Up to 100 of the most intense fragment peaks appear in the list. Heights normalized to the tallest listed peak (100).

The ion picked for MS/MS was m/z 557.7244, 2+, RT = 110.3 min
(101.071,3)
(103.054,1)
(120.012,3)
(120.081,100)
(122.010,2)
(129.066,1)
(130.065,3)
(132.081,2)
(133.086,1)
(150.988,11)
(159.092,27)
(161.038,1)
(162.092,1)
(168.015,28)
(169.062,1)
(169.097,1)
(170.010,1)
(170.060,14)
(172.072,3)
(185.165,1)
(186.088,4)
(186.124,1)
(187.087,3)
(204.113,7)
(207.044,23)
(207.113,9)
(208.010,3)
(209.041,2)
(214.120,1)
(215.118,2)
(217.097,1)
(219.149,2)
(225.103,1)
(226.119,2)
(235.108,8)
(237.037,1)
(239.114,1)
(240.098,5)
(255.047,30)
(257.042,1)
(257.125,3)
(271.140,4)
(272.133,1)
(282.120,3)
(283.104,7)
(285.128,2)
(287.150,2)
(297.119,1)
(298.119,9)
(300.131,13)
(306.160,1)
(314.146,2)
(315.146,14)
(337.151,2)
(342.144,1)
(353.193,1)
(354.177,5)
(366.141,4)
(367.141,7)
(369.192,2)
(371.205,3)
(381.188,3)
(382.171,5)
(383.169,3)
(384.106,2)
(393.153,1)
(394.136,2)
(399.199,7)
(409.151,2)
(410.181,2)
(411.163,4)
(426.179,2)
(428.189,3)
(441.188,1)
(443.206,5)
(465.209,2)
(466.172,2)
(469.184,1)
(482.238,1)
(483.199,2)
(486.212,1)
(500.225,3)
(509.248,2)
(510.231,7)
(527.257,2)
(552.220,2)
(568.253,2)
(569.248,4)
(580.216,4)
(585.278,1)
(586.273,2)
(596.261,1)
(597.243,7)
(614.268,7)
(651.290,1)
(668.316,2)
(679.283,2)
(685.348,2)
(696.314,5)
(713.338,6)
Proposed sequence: WQQGNVFSC(+45.99), probability 0.99
Mods: methylthio (MMTS) blocking on C9
Chemical formula: C48H67N13O14S2
Share of listed intensity explained: 61%
Residues the ladder does not order: W1-Q2
Marked peaks:
120.08  F immonium
255.05  y2
168.02  y1
159.09  W immonium
315.15  b2
300.13  internal QGN
298.12  b2-NH3
207.11  internal FS-CO
235.11  internal FS
614.27  b5
597.24  b5-NH3
399.20  internal QGNV
713.34  b6
696.31  b6-NH3
443.21  b3
186.09  internal QG
271.14  internal GNV
172.07  internal GN
101.07  Q immonium
257.13  internal QQ
500.23  b4
428.19  internal QQGN
384.11  y3-H2O
314.15  internal QQG
483.20  b4-NH3
426.18  b3-NH3
586.27  a5
287.15  a2
214.12  internal NV
237.04  y2-H2O
186.12  internal NV-CO
217.10  internal FS-H2O
596.26  b5-H2O

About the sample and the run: Cleaved with trypsin. The spectra come from LTQ Orbitrap Velos, and fragmentation was by HCD.